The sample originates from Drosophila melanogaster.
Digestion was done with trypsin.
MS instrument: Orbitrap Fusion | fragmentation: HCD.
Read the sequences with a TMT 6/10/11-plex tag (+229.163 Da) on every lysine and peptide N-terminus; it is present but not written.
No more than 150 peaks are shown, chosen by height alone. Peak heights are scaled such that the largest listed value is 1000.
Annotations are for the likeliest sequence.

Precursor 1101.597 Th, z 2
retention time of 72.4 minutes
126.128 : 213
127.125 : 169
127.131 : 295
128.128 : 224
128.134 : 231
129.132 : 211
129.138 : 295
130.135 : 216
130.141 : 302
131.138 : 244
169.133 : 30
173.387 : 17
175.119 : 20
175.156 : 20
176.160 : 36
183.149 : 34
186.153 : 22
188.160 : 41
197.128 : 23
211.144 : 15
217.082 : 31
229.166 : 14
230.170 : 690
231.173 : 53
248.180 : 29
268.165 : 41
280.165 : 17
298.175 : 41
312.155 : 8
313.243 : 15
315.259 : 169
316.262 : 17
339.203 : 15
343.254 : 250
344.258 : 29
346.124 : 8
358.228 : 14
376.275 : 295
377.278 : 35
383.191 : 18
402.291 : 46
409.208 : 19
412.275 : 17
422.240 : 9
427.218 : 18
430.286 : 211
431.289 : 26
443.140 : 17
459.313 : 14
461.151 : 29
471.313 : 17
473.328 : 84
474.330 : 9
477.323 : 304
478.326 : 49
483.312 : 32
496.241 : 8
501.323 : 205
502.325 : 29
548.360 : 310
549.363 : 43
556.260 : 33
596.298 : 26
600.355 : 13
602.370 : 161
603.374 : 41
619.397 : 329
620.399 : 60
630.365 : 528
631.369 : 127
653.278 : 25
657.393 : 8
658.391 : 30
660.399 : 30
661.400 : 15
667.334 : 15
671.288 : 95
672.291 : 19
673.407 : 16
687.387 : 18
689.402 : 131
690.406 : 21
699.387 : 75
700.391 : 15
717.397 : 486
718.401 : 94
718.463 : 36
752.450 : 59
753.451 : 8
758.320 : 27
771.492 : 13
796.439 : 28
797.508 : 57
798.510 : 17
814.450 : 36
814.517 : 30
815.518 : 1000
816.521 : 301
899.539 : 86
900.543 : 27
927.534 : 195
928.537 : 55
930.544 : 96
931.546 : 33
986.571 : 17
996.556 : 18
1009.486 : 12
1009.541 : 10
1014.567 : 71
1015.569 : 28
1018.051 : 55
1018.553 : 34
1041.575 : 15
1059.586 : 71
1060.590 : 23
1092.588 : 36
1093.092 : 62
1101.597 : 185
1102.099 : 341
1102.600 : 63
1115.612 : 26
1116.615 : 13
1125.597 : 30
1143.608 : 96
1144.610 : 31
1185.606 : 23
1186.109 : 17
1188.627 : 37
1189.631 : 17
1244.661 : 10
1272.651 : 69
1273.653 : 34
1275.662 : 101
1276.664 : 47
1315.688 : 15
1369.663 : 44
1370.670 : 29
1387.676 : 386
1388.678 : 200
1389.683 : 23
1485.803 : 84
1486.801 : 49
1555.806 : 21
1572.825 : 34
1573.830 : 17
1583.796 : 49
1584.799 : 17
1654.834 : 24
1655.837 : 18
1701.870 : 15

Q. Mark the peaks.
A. 376.275: y1 | 477.323: y2 | 548.360: y3 | 619.397: y4 | 718.463: y5 | 815.518: y6 | 930.544: y7 | 1059.586: y8 | 1188.627: y9 | 1275.662: y10 | 1485.803: y12 | 1572.825: y13 | 1701.870: y14 | 343.254: b1 | 430.286: b2 | 501.323: b3 | 630.365: b4 | 717.397: b5 | 814.450: b6 | 927.534: b7 | 1014.567: b8 | 1143.608: b9 | 1272.651: b10 | 1387.676: b11 | 1583.796: b13 | 1654.834: b14 | 459.313: y2-H2O | 602.370: y4-NH3 | 797.508: y6-H2O | 1041.575: y8-H2O | 1555.806: y13-NH3 | 412.275: b2-H2O | 483.312: b3-H2O | 699.387: b5-H2O | 796.439: b6-H2O | 996.556: b8-H2O | 1125.597: b9-H2O | 1369.663: b11-H2O | 315.259: a1 | 402.291: a2 | 473.328: a3 | 689.402: a5 | 899.539: a7 | 986.571: a8 | 1115.612: a9 | 1244.661: a10 | 1092.588: precursor-H2O++ | 1093.092: precursor-NH3++ | 1101.597: precursor++ | 169.133: int(PV-CO) | 183.149: int(PI-CO) | 197.128: int(PV) | 211.144: int(PI) | 217.082: int(ES) | 268.165: int(PVA) | 280.165: int(SPI-H2O) | 298.175: int(SPI) | 312.155: int(DPV) | 339.203: int(PVAA) | 346.124: int(SEE) | 383.191: int(DPVA) | 427.218: int(ESPI) | 461.151: int(SEED) | 556.260: int(PISEE) | 671.288: int(PISEED) | 230.170: whole tag | 126.128: reporter ion | 127.125: reporter ion | 127.131: reporter ion | 128.128: reporter ion | 128.134: reporter ion | 129.132: reporter ion | 129.138: reporter ion | 130.135: reporter ion | 130.141: reporter ion | 131.138: reporter ion | 231.173: whole tag isotope | 316.262: a1 isotope | 344.258: b1 isotope | 377.278: y1 isotope | 431.289: b2 isotope | 474.330: a3 isotope | 478.326: y2 isotope | 502.325: b3 isotope | 549.363: y3 isotope | 603.374: y4-NH3 isotope | 620.399: y4 isotope | 631.369: b4 isotope | 672.291: int(PISEED) isotope | 690.406: a5 isotope | 700.391: b5-H2O isotope | 718.401: b5 isotope | 798.510: y6-H2O isotope | 816.521: y6 isotope | 900.543: a7 isotope | 928.537: b7 isotope | 931.546: y7 isotope | 1015.569: b8 isotope | 1060.590: y8 isotope | 1102.099: precursor++ isotope | 1102.600: precursor++ 2nd isotope | 1116.615: a9 isotope | 1144.610: b9 isotope | 1189.631: y9 isotope | 1273.653: b10 isotope | 1276.664: y10 isotope | 1370.670: b11-H2O isotope | 1388.678: b11 isotope | 1389.683: b11 2nd isotope | 1486.801: y12 isotope | 1573.830: y13 isotope | 1584.799: b13 isotope | 1655.837: b14 isotope

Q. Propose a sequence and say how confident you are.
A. LSAESPISEEDPVAATK (99%)